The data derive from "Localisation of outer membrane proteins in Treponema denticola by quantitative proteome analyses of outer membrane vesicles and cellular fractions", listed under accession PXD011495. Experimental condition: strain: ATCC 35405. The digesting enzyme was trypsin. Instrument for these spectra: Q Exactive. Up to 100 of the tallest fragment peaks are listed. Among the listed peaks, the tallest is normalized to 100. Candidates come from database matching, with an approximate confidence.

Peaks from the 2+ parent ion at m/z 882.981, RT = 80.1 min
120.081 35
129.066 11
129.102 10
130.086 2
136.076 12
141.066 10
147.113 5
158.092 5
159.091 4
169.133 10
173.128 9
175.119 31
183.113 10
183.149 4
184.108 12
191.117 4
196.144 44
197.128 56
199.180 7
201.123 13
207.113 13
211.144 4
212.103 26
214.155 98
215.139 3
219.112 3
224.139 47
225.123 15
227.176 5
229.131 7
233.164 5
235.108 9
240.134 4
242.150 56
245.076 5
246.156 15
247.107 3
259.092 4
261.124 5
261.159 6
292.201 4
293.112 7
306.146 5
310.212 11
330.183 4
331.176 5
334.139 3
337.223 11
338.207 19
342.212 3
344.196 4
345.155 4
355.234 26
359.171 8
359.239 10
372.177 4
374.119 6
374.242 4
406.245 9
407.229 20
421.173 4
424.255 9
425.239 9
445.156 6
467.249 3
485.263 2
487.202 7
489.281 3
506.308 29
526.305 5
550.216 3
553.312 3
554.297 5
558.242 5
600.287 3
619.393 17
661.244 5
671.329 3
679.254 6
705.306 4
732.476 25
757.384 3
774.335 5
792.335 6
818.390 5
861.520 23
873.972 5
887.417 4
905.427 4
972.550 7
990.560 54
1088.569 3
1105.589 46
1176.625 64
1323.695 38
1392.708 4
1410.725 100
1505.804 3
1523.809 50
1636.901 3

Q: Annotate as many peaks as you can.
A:
120.081	imm F
158.092	y1-NH3
173.128	int. IS-CO
175.119	y1
183.113	int. IS-H2O
191.117	int. FA-CO
199.180	int. LI-CO
201.123	int. IS
207.113	int. SF-CO
214.155	a2
219.112	int. FA
224.139	b2-H2O
225.123	b2-NH3
227.176	int. LI
229.131	y2-NH3
233.164	int. IF-CO
235.108	int. SF
242.150	b2
245.076	int. DE
246.156	y2
259.092	int. EE
261.159	int. IF
306.146	int. SFA
334.139	int. FAD
337.223	b3-H2O
338.207	b3-NH3
342.212	y3-NH3
355.234	b3
359.239	y3
372.177	int. EEL
374.119	int. DEE
374.242	int. LIF
421.173	int. SFAD
424.255	b4-H2O
425.239	b4-NH3
445.156	int. ADEE
485.263	int. EELI
487.202	int. DEEL
489.281	y4-NH3
506.308	y4
619.393	y5
732.476	y6
757.384	b7-H2O
861.520	y7
873.972	precursor-H2O++
887.417	b8-NH3
972.550	y8-H2O
990.560	y8
1088.569	y9-NH3
1105.589	y9
1176.625	y10
1323.695	y11
1392.708	y12-H2O
1410.725	y12
1505.804	y13-H2O
1523.809	y13
1636.901	y14

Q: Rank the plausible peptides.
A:
#1 QLISFADEELIFIAR (confidence 99%)

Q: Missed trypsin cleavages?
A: It has none.

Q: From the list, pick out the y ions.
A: y1, y2, y3, y4, y5, y6, y7, y8, y9, y10, y11, y12, y13 and y14.

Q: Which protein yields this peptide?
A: N-acetyltransferase domain-containing protein (TDE_1481, Q73MM7), residues 247 to 261.